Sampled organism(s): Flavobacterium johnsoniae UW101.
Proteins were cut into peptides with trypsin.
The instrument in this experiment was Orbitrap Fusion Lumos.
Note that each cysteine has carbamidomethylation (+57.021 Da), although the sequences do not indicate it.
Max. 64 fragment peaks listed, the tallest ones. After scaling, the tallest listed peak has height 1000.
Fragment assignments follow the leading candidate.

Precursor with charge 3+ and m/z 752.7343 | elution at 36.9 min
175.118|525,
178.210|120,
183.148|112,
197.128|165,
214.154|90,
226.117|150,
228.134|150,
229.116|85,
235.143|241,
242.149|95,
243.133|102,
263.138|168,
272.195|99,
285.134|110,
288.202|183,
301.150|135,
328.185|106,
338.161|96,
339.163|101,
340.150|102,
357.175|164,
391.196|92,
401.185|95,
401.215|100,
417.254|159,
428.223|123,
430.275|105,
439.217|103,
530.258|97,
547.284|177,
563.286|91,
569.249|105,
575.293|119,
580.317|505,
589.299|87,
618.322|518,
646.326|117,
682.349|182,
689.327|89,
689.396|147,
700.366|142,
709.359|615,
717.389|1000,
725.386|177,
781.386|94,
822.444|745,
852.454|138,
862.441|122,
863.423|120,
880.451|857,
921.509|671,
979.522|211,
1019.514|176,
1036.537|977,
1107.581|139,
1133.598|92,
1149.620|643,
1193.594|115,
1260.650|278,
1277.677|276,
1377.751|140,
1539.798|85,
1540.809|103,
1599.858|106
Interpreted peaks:
- y1, 175.118
- y3, 417.254
- y4, 580.317
- y5, 709.359
- y6, 822.444
- y7, 921.509
- y8, 1036.537
- y9, 1149.620
- y10, 1277.677
- y12, 1539.798
- b4, 547.284
- b5, 618.322
- b6, 717.389
- b7, 880.451
- b8, 979.522
- b9, 1107.581
- y4-NH3, 563.286
- y8-NH3, 1019.514
- y10-NH3, 1260.650
- b2-NH3, 301.150
- b3-H2O, 401.215
- b4-NH3, 530.258
- b6-NH3, 700.366
- b7-H2O, 862.441
- b7-NH3, 863.423
- a6, 689.396
- a7, 852.454
- internal QL-CO, 214.154
- internal VQ, 228.134
- internal LD, 229.116
- internal VY-CO, 235.143
- internal QL, 242.149
- internal LE, 243.133
- internal VY, 263.138
- internal LDV, 328.185
- internal QLD, 357.175
- internal YVQ, 391.196
- y12 iso1, 1540.809
Interpretation: [Delta:H(2)C(2)]-KYTQAVYVQLDVLEYNKR (confidence 0.90)
PTMs: an acetaldehyde adduct on the N-terminus; Precursor mass error: -6.2 ppm; Explained intensity: 78%; Bonds covered: 13 of 17; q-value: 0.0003; Protein: Saccharopine dehydrogenase [NAD(+), L-lysine-forming] (Fjoh_4787, A5FAH7); Organism: Flavobacterium johnsoniae; Neutral mass: 2255.181 Da